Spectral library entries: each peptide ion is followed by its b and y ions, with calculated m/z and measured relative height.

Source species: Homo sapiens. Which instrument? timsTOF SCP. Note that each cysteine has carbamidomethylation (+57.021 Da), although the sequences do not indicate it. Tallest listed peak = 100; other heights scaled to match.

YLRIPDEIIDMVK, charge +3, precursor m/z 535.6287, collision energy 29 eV
246.18		59 = y2
359.71		22 = y6^2+
377.22		100 = y3
379.71		60 = b6^2+
433.26		49 = b3
444.23		69 = b7^2+
492.25		54 = y4
500.78		72 = b8^2+
530.27		50 = y9^2+
546.34		53 = b4
605.33		54 = y5
664.87		72 = y11^2+
718.42		9 = y6
721.41		83 = y12^2+
758.42		27 = b6
847.46		34 = y7
887.46		23 = b7
1000.55		23 = b8
1059.54		34 = y9

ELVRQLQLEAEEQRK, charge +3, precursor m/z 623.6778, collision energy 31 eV
243.13		34 = b2
280.66		4 = y4^2+
313.68		100 = b5^2+
345.18		63 = y5^2+
380.70		45 = y6^2+
431.27		35 = y3
434.26		55 = b7^2+
445.22		45 = y7^2+
490.80		35 = b8^2+
498.30		49 = b4
501.76		39 = y8^2+
560.32		18 = y4
565.79		41 = y9^2+
626.36		22 = b5
689.36		25 = y5
739.45		36 = b6
760.39		43 = y6
813.95		47 = y13^2+
867.50		32 = b7
870.49		17 = y14^2+
889.44		35 = y7
980.59		26 = b8
1002.52		32 = y8
1109.63		18 = b9
1130.58		21 = y9

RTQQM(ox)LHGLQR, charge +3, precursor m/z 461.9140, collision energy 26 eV
386.21		67 = b3
456.23		100 = b7^2+
473.28		30 = y4
514.27		49 = b4
610.34		68 = y5
723.43		31 = y6

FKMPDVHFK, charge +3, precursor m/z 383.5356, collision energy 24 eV
276.17		73 = b2
294.18		100 = y2
371.70		27 = y6^2+
407.21		65 = b3
431.24		75 = y3
504.26		43 = b4
530.31		57 = y4
619.29		41 = b5
645.34		76 = y5
742.39		81 = y6
873.43		65 = y7

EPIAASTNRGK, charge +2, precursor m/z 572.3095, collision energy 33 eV
340.19		13 = b3
411.22		22 = b4
474.28		21 = y4
482.26		13 = b5
575.33		31 = y5
662.36		100 = y6
670.34		20 = b7
733.40		61 = y7
804.43		37 = y8
917.52		3 = y9
997.51		5 = b10

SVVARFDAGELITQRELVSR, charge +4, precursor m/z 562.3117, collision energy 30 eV
474.30		94 = y4
494.78		100 = y8^2+
551.32		91 = y9^2+
1032.51		43 = b10
1145.59		72 = b11

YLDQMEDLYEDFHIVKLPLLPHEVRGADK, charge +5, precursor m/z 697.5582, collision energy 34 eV
392.18		58 = b3
456.24		58 = y8^2+
504.76		100 = y9^2+
520.24		26 = b4
666.38		66 = y12^2+
722.92		39 = y13^2+
774.41		43 = y7
1008.52		55 = y9

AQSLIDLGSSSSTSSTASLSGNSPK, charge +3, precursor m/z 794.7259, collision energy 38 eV
287.14		40 = b3
400.22		43 = b4
502.26		47 = y5
513.30		32 = b5
589.29		100 = y6
628.33		43 = b6
702.38		31 = y7
741.41		17 = b7
789.41		73 = y8
821.38		39 = y18^2+
860.45		25 = y9
961.49		46 = y10
1048.52		34 = y22^2+
1048.53		41 = y11
1497.70		57 = y16

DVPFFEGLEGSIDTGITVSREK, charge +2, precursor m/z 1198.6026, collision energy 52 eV
312.16		75 = b3
432.26		100 = y3
459.22		99 = b4
519.29		70 = y4
606.29		41 = b5
719.40		50 = y6
735.33		82 = b6
889.51		47 = y8
905.44		40 = b8
990.56		68 = y9
1034.48		35 = b9
1178.54		54 = b11
1491.76		36 = y14

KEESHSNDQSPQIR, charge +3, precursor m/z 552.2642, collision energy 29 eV
306.14		100 = b5^2+
464.19		50 = b8^2+
513.31		49 = y4
571.74		67 = b10^2+
600.35		42 = y5
634.80		81 = y11^2+
728.40		31 = y6
763.85		68 = y13^2+
843.43		27 = y7
927.38		25 = b8
957.47		23 = y8
1044.51		26 = y9

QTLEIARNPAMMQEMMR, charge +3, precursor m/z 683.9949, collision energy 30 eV
347.65		79 = y5^2+
413.17		100 = y6^2+
437.20		62 = y3
472.24		68 = b4
478.69		64 = y7^2+
547.80		75 = b10^2+
566.24		44 = y4
585.32		58 = b5
694.30		64 = y5
733.33		58 = y12^2+
789.87		67 = y13^2+
807.39		96 = b14^2+
825.34		56 = y6
854.39		63 = y14^2+
910.94		39 = y15^2+
956.38		38 = y7
961.46		90 = y16^2+
1027.42		40 = y8
1094.60		24 = b10